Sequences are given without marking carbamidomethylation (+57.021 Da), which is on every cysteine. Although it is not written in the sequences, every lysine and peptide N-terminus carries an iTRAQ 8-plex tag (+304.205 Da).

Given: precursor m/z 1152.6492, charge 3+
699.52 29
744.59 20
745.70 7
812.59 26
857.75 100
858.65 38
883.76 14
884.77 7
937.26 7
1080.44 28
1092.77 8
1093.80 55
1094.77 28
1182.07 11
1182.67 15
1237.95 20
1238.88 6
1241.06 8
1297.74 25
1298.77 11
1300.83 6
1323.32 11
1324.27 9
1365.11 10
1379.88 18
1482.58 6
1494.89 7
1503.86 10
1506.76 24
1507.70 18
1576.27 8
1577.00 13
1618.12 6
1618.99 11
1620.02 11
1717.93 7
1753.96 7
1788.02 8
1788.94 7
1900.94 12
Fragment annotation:
* 699.52 = y3
* 812.59 = y4
* 883.76 = y5
* 1093.80 = y7
* 1297.74 = y9
* 744.59 = b4
* 857.75 = b5
* 1237.95 = b9
* 1080.44 = b17++
* 1182.07 = b19++
* 745.70 = b4 13C
* 858.65 = b5 13C
* 884.77 = y5 13C
* 1094.77 = y7 13C
* 1238.88 = b9 13C
* 1298.77 = y9 13C
Candidates, best first:
- QVVLIPGLISGLEEDQYGM[Oxidation]PLAIFTK - 90%
Calculated monoisotopic mass: 3454.9247 Da | Matched intensity: 63% | Measured neutral mass: 3454.926 Da | Order not fixed by the main ion series: Q1-L4, P6-I9, S10-Y17, G18-M19, P20-L21, F24-K26

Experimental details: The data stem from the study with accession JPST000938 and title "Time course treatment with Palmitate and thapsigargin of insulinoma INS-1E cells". Sample origin: Rattus rattus. Sample conditions: material: INS-1E insulinoma cells; strain: INS-1E. The peptides come from proteins digested with trypsin. For these measurements the instrument was LTQ Orbitrap Velos and fragmentation was done by CID. Expect fragment mass errors of up to 0.5 m/z.